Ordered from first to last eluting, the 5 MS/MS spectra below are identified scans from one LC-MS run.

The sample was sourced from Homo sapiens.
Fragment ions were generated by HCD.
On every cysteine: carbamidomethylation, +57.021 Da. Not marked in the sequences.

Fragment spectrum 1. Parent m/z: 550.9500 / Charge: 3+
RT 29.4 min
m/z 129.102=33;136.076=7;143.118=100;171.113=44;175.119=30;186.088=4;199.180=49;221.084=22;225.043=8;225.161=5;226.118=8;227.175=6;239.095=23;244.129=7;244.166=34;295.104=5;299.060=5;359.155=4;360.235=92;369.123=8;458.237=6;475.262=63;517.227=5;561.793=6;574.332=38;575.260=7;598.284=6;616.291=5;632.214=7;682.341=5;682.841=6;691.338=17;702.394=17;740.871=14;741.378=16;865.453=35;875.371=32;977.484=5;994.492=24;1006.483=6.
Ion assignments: 175.119 y1+ +R | 360.235 y3+ +GK | 475.262 y4+ +N[+0.9840] | 574.332 y5+ +V | 702.394 y6+ +Q | 865.453 y7+ +Y | 994.492 y8+ +E | 561.793 y9++ +K | 691.338 y12++ +GSD | 740.871 y13++ +V | 171.113 b2+ +AV | 458.237 y4-NH3+ | 682.341 y12-H2O++ | 143.118 a2+ | 244.129 internal DK | 359.155 internal VGSD | 136.076 imm. Y | 682.841 y12-H2O++ M+1 | 741.378 y13++ M+1
Peptide candidates:
#1 AVVGSDKEYQVN[+0.9840]GKR: 90%
PTMs: deamidation on N12 | Elemental formula: C70H115N21O25 | Source protein: Neuronal-specific septin-3 (SEPTIN3, Q9UH03) | Taxon: Homo sapiens

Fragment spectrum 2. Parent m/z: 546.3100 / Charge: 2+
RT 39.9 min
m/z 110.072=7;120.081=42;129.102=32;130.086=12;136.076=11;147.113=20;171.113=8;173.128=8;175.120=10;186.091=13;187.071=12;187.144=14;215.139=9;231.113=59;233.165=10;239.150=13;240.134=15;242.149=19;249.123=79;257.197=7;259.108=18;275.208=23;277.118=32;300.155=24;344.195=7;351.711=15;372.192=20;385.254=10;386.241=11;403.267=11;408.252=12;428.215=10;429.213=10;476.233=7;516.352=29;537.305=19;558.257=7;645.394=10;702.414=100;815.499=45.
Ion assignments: 147.113 y1+ +K | 275.208 y2+ +K | 403.267 y3+ +Q | 516.352 y4+ +L | 645.394 y5+ +E | 702.414 y6+ +G | 351.711 y6++ | 815.499 y7+ +L | 408.252 y7++ | 277.118 b2+ +EF | 129.102 y1-H2O+ | 130.086 y1-NH3+ | 257.197 y2-H2O+ | 385.254 y3-H2O+ | 386.241 y3-NH3+ | 259.108 b2-H2O+ | 372.192 b3-H2O+ | 429.213 b4-H2O+ | 558.257 b5-H2O+ | 249.123 a2+ | 537.305 parent-H2O++ | 171.113 internal LG | 187.071 internal GE | 242.149 internal LQ | 300.155 internal LGE | 428.215 internal GELQ | 120.081 imm. F
Peptide candidates:
#1 EFLGELQKK: 99%
PTMs: none | Elemental formula: C50H82N12O15

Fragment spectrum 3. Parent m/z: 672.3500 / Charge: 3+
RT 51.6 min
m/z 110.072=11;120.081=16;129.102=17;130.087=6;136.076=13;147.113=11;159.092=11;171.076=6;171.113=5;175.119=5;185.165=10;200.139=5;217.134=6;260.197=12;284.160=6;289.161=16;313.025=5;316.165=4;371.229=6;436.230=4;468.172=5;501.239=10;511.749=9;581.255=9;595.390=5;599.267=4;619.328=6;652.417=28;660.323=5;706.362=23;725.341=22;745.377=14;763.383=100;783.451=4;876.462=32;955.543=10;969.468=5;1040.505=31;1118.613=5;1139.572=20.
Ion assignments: 147.113 y1+ +K | 260.197 y2+ +L | 619.328 y5+ +TEE | 706.362 y6+ +S | 763.383 y7+ +G | 876.462 y8+ +I | 725.341 b7+ | 969.468 b9+ +PF | 1040.505 b10+ +A | 1139.572 b11+ +V | 129.102 y1-H2O+ | 130.087 y1-NH3+ | 371.229 y3-H2O+ | 745.377 y7-H2O+ | 511.749 b10-H2O++ | 171.113 internal AV | 316.165 internal PFA | 436.230 internal NAHL | 110.072 imm. H | 120.081 imm. F
Peptide candidates:
#1 GTMNAHLPFAVIGSTEELK: 99%
PTMs: none | Elemental formula: C89H143N23O28S | Source protein: Septin-6 (SEPTIN6, Q14141) | Taxon: Homo sapiens

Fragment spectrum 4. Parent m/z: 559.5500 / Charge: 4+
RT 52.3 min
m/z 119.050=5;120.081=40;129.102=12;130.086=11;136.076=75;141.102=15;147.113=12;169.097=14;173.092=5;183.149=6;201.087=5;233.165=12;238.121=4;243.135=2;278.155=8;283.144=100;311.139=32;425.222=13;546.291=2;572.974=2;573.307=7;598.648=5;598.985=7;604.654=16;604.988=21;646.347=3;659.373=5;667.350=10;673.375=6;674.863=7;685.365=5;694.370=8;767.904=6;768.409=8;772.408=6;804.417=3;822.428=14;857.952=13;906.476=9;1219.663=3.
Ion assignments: 147.113 y1+ +K | 278.155 y2+ +M | 425.222 y3+ +F | 667.350 y5+ +IE | 674.863 y11++ | 822.428 y14++ +TGH | 857.952 y15++ +A | 906.476 y16++ +P | 604.654 y16+++ | 311.139 b2+ +YF | 129.102 y1-H2O+ | 130.086 y1-NH3+ | 283.144 a2+ | 141.102 internal PA-CO | 169.097 internal PA | 173.092 internal AT | 243.135 internal IE | 120.081 imm. F | 136.076 imm. Y | 604.988 y16+++ M+1
Peptide candidates:
#1 YFIPATGHSLRPLDIEFMK: 90%
PTMs: none | Elemental formula: C105H159N25O27S | Source protein: Septin-9 (SEPTIN9, Q9UHD8) | Taxon: Homo sapiens

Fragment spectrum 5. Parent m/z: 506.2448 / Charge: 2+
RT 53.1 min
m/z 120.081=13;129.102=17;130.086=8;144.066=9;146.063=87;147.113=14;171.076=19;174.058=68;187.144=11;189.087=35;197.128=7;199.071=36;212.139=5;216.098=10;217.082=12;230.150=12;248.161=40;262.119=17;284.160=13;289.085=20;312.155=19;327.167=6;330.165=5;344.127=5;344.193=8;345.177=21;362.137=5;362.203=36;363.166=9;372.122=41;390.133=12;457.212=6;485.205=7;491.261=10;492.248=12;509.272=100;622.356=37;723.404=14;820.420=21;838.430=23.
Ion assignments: 147.113 y1+ +K | 248.161 y2+ +T | 362.203 y3+ +N | 509.272 y4+ +F | 622.356 y5+ +L | 723.404 y6+ +T | 838.430 y7+ +D | 174.058 b1+ +[+42.0106]-M | 289.085 b2+ +D | 390.133 b3+ +T | 129.102 y1-H2O+ | 130.086 y1-NH3+ | 230.150 y2-H2O+ | 344.193 y3-H2O+ | 345.177 y3-NH3+ | 491.261 y4-H2O+ | 492.248 y4-NH3+ | 820.420 y7-H2O+ | 372.122 b3-H2O+ | 485.205 b4-H2O+ | 146.063 a1+ | 362.137 a3+ | 189.087 internal DT-CO | 199.071 internal DT-H2O | 216.098 internal NT | 217.082 internal DT | 262.119 internal FN | 312.155 internal DTL-H2O | 330.165 internal DTL | 363.166 internal FNT | 120.081 imm. F
Peptide candidates:
#1 [+42.0106]-MDTLFNTK: 99%
PTMs: acetylation on the N-terminus | Elemental formula: C44H70N10O15S